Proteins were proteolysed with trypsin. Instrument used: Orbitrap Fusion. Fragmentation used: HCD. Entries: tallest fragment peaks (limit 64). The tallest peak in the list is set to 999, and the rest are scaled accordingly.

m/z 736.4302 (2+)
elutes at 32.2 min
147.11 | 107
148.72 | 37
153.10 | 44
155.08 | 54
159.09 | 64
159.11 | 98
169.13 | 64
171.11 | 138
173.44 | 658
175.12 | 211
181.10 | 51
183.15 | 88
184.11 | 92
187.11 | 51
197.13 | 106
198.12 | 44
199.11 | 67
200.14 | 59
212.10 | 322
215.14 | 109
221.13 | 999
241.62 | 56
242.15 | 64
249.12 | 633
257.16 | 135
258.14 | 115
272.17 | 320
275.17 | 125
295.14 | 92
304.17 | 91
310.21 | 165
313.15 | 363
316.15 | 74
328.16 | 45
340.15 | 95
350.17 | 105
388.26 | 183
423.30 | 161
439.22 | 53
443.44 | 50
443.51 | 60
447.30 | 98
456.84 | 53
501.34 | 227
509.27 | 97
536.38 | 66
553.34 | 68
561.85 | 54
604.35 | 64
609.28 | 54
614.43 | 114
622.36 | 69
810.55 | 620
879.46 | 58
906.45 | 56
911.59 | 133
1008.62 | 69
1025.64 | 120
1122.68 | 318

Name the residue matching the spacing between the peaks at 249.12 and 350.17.
They sit 101.05 apart, and that matches threonine (T) (residue mass 101.05).

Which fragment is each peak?
147.11 y1
169.13 internal PV-CO
171.11 internal TP-CO
181.10 internal TP-H2O
184.11 internal PN-CO
197.13 internal PV
199.11 internal TP
212.10 internal PN
221.13 a2
242.15 internal LQ
249.12 b2
257.16 y2-H2O
258.14 y2-NH3
275.17 y2
295.14 internal TPN-H2O
310.21 internal PVI
313.15 internal TPN
350.17 b3
388.26 y3
423.30 internal PVIL
447.30 y8-H2O^2
501.34 y4
509.27 internal PNTPV
536.38 internal PVILL
553.34 y10-NH3^2
561.85 y10^2
614.43 y5
622.36 internal PNTPVI
810.55 y7
911.59 y8
1008.62 y9-NH3
1025.64 y9
1122.68 y10

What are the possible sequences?
  TFTPNTPVILLQK [99%]